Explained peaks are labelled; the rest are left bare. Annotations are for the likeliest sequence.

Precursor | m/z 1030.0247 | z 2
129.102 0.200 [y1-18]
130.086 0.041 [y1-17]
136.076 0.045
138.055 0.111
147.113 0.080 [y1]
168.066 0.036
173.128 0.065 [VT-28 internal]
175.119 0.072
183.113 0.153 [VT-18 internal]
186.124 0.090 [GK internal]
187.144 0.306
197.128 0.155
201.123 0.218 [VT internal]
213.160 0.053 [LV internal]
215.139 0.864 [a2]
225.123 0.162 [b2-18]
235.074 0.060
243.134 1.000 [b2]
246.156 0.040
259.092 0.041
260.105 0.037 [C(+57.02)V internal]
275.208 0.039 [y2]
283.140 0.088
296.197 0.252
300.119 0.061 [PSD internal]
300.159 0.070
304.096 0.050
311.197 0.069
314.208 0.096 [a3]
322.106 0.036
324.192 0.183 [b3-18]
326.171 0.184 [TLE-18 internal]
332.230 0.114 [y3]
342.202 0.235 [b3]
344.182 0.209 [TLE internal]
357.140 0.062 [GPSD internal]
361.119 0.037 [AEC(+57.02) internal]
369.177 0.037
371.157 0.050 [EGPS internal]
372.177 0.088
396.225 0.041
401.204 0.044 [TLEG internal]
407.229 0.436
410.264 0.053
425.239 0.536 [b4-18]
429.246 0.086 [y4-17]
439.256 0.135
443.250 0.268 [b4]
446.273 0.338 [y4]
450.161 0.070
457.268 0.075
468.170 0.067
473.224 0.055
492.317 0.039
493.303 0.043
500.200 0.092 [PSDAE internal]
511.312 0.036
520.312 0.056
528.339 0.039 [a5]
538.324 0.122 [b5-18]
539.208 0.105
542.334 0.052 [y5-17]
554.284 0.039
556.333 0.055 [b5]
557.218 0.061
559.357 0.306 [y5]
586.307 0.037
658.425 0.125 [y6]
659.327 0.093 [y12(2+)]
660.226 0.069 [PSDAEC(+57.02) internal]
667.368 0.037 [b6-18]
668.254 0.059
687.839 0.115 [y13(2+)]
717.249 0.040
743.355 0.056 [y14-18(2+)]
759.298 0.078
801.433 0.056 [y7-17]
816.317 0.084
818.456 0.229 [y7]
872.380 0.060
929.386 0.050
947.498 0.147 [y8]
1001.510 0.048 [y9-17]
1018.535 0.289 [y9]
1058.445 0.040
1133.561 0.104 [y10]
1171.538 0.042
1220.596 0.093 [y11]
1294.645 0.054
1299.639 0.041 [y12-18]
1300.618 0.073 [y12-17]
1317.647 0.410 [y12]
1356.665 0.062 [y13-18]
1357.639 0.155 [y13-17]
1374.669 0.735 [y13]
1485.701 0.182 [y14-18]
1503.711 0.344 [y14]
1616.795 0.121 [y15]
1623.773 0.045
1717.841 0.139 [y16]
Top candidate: ELVTLEGPSDAEC(+57.02)VINGKK - 99%
Chemical formula: C87H147N23O32S
Theoretical neutral mass: 2058.0303 Da
Precursor error: +2.2 ppm
Share of listed intensity explained: 74%
Organism: Treponema denticola
Observed mass: 2058.035 Da

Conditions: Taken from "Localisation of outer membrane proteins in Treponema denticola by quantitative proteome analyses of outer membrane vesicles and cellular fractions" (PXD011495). Sample species: Treponema denticola ATCC 35405. Conditions of this sample: strain: ATCC 35405. Protein digestion was performed with trypsin. MS used: Q Exactive.